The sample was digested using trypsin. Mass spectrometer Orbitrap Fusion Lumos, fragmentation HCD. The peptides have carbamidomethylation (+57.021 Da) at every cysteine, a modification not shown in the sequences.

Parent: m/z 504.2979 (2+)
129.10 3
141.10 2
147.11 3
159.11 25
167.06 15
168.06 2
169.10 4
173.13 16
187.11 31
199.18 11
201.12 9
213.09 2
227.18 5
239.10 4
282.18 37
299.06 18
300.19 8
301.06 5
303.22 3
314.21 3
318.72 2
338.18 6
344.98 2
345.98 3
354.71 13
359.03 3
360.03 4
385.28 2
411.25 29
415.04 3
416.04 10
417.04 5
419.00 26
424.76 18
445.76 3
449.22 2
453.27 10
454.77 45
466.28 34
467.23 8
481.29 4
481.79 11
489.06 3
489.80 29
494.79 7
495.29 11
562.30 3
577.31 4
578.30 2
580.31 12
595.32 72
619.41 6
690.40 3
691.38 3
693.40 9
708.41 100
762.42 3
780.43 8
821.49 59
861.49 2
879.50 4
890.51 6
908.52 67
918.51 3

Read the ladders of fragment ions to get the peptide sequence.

Precursor record: m/z 504.2979 | charge 2+ | neutral mass 1006.581 Da.

Stepping through the y ions from the C-terminus, beginning from water plus a proton (19.018):
y1 147.11: +128.09 = K
y2 303.22: +156.11 = R
y3 466.28: +163.06 = Y
y4 595.32: +129.04 = E
y5 708.41: +113.09 = L/I
y6 821.49: +113.08 = L/I
y7 908.52: +87.03 = S
Delta mass, final y ion to intact peptide (MH+): 99.07 = V

For the b series, read from the N-terminus and start from a proton (1.007):
b2 187.11: +186.10 = a mass that would fit S + V
b3 300.19: +113.08 = L/I
b? 861.49: +561.30 = an unread stretch
What is left from the last b ion to MH+ less water: 128.09 = K

Record: peptide VSLLEYRK, matched; mass 1006.581 Da, calculated. These steps cannot tell L from I.

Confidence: near certain
Peaks accounted for:
  708.41 y5
  595.32 y4
  908.52 y7
  821.49 y6
  454.77 y7^2+
  282.18 b3-H2O
  466.28 y3
  187.11 b2
  411.25 y6^2+
  159.11 a2
  173.13 int SL-CO
  354.71 y5^2+
  199.18 int LL-CO
  495.29 parent-H2O^2+
  201.12 int SL
  300.19 b3
  890.51 y7-H2O
  227.18 int LL
  577.31 y4-H2O
  169.10 b2-H2O
  691.38 y5-NH3
  303.22 y2
  314.21 int SLL
  445.76 y7-H2O^2+
  147.11 y1
  129.10 y1-H2O
  562.30 int LEYR
  690.40 y5-H2O
  578.30 y4-NH3
  449.22 int EYR
  861.49 b7